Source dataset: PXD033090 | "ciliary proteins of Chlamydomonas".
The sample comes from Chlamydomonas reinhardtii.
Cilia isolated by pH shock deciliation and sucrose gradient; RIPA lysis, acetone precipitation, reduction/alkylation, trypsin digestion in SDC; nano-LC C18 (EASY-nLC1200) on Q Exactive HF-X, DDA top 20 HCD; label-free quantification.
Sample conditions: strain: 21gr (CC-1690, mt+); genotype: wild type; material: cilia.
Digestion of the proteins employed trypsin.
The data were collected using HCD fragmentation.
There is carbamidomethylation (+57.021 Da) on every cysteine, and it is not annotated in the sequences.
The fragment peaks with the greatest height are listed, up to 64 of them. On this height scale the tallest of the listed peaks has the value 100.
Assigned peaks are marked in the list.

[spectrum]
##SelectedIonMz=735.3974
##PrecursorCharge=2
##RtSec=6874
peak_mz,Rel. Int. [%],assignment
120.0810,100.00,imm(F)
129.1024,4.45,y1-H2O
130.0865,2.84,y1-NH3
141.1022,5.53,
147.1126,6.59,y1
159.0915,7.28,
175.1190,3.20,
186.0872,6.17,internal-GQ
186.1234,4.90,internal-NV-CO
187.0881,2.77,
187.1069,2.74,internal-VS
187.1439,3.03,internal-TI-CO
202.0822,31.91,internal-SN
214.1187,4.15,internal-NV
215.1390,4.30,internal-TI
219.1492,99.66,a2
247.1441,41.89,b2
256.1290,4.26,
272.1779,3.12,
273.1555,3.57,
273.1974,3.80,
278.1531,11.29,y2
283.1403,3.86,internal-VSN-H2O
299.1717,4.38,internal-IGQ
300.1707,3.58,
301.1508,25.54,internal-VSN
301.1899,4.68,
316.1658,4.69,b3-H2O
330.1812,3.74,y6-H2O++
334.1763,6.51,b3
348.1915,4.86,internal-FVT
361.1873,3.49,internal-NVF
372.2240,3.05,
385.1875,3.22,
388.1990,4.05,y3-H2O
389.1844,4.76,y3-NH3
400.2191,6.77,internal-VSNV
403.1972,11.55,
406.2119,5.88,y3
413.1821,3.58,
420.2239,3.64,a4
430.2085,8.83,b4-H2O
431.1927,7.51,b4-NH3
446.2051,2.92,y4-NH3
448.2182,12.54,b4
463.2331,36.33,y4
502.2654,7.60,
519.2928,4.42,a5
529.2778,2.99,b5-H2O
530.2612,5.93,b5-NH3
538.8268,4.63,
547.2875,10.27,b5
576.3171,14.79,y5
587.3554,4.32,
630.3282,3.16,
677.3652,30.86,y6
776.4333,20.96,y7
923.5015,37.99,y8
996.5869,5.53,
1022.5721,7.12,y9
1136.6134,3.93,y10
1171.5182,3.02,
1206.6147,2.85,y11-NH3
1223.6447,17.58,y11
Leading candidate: FVSNVFVTIGQMK (confidence 99%)
Modifications: none; Formula: C68H108N16O18S; Monoisotopic mass: 1468.7748 Da; Explained intensity: 87%; Backbone bonds with an ion: 11 of 12; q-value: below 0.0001; Residues whose order the peaks leave open: F1-V2